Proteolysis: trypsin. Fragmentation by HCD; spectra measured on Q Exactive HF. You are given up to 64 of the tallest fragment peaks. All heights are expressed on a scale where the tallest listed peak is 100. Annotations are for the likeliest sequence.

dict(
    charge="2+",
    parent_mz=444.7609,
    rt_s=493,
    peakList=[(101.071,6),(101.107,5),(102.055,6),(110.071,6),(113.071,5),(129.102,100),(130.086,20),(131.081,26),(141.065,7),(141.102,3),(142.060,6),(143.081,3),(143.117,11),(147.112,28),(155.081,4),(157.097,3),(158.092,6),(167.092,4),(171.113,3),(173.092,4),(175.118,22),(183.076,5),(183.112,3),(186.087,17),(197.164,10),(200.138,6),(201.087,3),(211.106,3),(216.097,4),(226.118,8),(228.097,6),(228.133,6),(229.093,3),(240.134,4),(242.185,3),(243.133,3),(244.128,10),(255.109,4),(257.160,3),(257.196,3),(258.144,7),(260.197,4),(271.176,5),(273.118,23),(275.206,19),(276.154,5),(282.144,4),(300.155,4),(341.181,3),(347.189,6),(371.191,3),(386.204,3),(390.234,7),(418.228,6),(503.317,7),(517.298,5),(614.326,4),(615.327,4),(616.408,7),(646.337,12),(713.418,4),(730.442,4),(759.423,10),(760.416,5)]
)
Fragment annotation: y1+ +K = 147.112 | y2+ +K = 275.206 | y3+ +D = 390.234 | y4+ +I = 503.317 | y5+ +I = 616.408 | y6+ +N = 730.442 | b2+ +(cam)-TN = 273.118 | b3+ +I = 386.204 | y1-H2O+ = 129.102 | y1-NH3+ = 130.086 | y2-H2O+ = 257.196 | y6-NH3+ = 713.418 | b2-H2O+ = 255.109 | a1+ = 131.081 | Imm-K = 101.107
Possible peptides:
* (cam)-TNIIDKK (55%)
* (cam)-TNILDKK (30%)